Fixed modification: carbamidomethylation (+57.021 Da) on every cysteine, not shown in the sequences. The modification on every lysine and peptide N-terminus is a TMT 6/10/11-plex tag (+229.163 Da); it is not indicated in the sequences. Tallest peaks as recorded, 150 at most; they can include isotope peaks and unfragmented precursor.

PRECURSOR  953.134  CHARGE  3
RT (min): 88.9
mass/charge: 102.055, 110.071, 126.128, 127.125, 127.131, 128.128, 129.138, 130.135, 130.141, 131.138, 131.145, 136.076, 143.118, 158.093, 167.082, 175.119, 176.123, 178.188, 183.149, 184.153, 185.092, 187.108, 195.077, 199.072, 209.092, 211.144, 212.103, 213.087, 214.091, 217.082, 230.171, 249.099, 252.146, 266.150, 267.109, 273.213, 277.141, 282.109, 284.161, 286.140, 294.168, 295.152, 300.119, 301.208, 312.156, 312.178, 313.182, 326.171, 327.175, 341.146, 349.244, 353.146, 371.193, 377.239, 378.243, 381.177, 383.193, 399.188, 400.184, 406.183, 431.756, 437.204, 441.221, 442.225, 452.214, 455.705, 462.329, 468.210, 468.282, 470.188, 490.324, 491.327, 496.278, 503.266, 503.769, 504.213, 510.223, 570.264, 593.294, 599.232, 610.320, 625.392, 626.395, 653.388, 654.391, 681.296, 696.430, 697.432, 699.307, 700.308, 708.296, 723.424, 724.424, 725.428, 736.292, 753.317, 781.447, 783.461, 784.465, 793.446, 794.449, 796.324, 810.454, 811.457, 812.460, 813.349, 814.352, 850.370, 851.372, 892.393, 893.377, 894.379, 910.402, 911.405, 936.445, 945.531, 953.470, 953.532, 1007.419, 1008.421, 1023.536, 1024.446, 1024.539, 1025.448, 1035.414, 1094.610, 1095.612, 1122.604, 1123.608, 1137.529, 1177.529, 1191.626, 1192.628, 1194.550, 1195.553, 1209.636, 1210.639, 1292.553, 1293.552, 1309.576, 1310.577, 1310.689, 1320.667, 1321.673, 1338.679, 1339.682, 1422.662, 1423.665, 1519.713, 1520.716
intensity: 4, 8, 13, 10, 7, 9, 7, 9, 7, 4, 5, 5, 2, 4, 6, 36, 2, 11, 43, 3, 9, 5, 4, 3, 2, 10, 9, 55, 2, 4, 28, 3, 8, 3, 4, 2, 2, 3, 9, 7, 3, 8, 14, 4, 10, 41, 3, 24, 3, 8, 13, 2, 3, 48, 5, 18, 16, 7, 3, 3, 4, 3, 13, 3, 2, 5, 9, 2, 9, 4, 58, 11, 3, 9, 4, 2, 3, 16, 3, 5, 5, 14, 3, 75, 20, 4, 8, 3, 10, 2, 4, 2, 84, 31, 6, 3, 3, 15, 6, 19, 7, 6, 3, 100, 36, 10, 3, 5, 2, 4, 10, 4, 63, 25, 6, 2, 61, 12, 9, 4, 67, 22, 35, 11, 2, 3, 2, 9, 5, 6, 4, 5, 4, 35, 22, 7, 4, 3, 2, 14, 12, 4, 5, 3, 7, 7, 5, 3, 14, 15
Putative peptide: FLYASPDVSEPIDGLNPNEEEHR [very strong]
Mods: only the fixed ones
Formula: C123[13C]4H190N31[15N]O43
Monoisotopic mass: 2856.3769 Da
Share of listed intensity explained: 88%
Bond coverage: 21 of 22
Observed mass: 2856.380 Da
Residues the ladder does not order: P6-D7
Assignments:
811.457: b5
724.424: b4
653.388: b3
1023.536: b7
910.402: y7
490.324: b2
213.087: internal PD
377.239: b1
183.149: internal PI-CO
312.178: y2
812.460: b5 isotope
175.119: y1
1194.550: y10
1024.539: b7 isotope
725.428: b4 isotope
230.171: intact tag
911.405: y7 isotope
326.171: internal PID
1024.446: y8
1195.553: y10 isotope
654.391: b3 isotope
793.446: b5-H2O
570.264: y4
383.193: internal PIDG
783.461: a5
1520.716: y13 isotope
1309.576: y11
1519.713: y13
300.119: internal SPD
625.392: a3
349.244: a1
441.221: y3
126.128: tag reporter
1310.577: y11 isotope
491.327: b2 isotope
1025.448: y8 isotope
312.156: internal PDV
893.377: y7-NH3
211.144: internal PI
699.307: y5
813.349: y6
127.125: tag reporter
462.329: a2
1122.604: b8
212.103: internal NP
1007.419: y8-NH3
128.128: tag reporter
130.135: tag reporter
185.092: internal SP
295.152: y2-NH3
110.071: H immonium
341.146: internal PNE
696.430: a4
399.188: internal SPDV
1339.682: b10 isotope
1209.636: b9
130.141: tag reporter
1338.679: b10
127.131: tag reporter
286.140: internal IDG
794.449: b5-H2O isotope
129.138: tag reporter
1137.529: y9
167.082: internal SP-H2O
784.465: a5 isotope
796.324: y6-NH3
736.292: internal PNEEEH
1123.608: b8 isotope
378.243: b1 isotope
455.705: y7++
610.320: internal PIDGLN
599.232: internal PNEEE
187.108: internal VS
1422.662: y12
1320.667: b10-H2O
131.145: tag reporter
136.076: Y immonium
1191.626: b9-H2O
102.055: E immonium
1192.628: b9-H2O isotope
131.138: tag reporter
681.296: y5-H2O
1210.639: b9 isotope
158.093: y1-NH3
217.082: internal SE
1177.529: y10-NH3
892.393: y7-H2O
1008.421: y8-NH3 isotope
1310.689: a10
894.379: y7-NH3 isotope
267.109: internal EH
470.188: internal PNEE
313.182: y2 isotope
282.109: internal SPD-H2O
1423.665: y12 isotope
249.099: internal EH-H2O
1292.553: y11-NH3
626.395: a3 isotope
199.072: internal SE-H2O
1094.610: a8
814.352: y6 isotope
184.153: internal PI-CO isotope
1321.673: b10-H2O isotope
294.168: y2-H2O
697.432: a4 isotope
496.278: internal PIDGL
400.184: internal DGLN
327.175: internal PID isotope
442.225: y3 isotope
504.213: y8-NH3++
214.091: internal PD isotope
1293.552: y11-NH3 isotope
700.308: y5 isotope
176.123: y1 isotope
1095.612: a8 isotope

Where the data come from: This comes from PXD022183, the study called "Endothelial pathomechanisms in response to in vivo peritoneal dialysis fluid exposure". The sample comes from Homo sapiens. Digestion of the proteins employed trypsin. Instrument: Q Exactive; fragmentation: HCD.